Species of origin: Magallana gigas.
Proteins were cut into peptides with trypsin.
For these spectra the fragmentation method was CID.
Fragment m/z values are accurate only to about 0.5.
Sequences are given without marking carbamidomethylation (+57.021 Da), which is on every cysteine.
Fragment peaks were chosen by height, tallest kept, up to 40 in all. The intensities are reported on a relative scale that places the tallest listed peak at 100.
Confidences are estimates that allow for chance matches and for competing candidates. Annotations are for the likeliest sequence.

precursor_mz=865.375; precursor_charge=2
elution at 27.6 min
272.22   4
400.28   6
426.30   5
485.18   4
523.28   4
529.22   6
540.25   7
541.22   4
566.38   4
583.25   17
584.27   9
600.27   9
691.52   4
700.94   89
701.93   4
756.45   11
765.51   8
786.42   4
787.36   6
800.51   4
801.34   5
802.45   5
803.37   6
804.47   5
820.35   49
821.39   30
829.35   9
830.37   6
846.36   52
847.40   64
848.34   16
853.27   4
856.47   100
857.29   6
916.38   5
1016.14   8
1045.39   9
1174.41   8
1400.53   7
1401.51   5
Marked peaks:
272.22,y2+ +PR
400.28,y3+ +K
529.22,y4+ +E
787.36,y6+ +EE
916.38,y7+ +E
1045.39,y8+ +E
523.28,y8++
1174.41,y9+ +E
1400.53,y11+ +PE
700.94,y11++
765.51,y12++ +E
756.45,y12-H2O++
856.47,p-H2O++
1401.51,y11+ M+1
Best candidate: EAEPEEEEEEEKPR
Chance of being right: 0.99
Modifications: none | Theoretical neutral mass: 1728.7326 Da | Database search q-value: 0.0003 | Neutral mass: 1728.735 Da